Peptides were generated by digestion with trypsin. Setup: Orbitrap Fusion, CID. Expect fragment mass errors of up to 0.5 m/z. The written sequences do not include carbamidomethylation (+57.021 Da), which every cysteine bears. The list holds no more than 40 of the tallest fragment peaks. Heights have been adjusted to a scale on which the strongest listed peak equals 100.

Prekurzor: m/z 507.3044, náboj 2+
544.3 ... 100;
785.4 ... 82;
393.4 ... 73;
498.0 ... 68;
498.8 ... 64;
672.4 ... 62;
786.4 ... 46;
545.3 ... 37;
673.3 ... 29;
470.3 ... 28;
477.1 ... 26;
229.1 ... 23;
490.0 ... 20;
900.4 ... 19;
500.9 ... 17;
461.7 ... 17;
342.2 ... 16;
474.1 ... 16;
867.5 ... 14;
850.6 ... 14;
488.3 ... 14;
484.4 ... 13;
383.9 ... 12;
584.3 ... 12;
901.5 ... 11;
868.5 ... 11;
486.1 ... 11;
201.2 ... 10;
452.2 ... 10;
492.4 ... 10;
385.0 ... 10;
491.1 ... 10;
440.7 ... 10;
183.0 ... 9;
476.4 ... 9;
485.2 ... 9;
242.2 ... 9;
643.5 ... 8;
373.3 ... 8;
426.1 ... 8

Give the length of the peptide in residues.
Peptide length = 9 residues.

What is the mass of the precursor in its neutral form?
1012.594 Da, i.e. (m/z − 1.00728) × 2.

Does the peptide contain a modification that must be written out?
Modifications to report: none.

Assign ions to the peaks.
544.3 y5+
785.4 y7+
393.4 y7++
498.0 prec-H2O++
672.4 y6+
786.4 y7+ M+1
545.3 y5+ M+1
673.3 y6+ M+1
470.3 b4+
229.1 b2+
900.4 y8+
342.2 b3+
867.5 b8+
901.5 y8+ M+1
201.2 a2+
452.2 b4-H2O+
242.2 y2-H2O+
373.3 y3+

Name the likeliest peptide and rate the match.
LDLQGNLLK
Match probability: 0.99

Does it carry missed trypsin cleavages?
No, none.

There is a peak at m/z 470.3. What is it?
The ion b4+ accounts for m/z 470.3: the first 4 residues (LDLQ), charge 1+.

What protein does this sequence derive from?
Chondroadherin-like protein (CHADL, Q6NUI6), residues 67 to 75.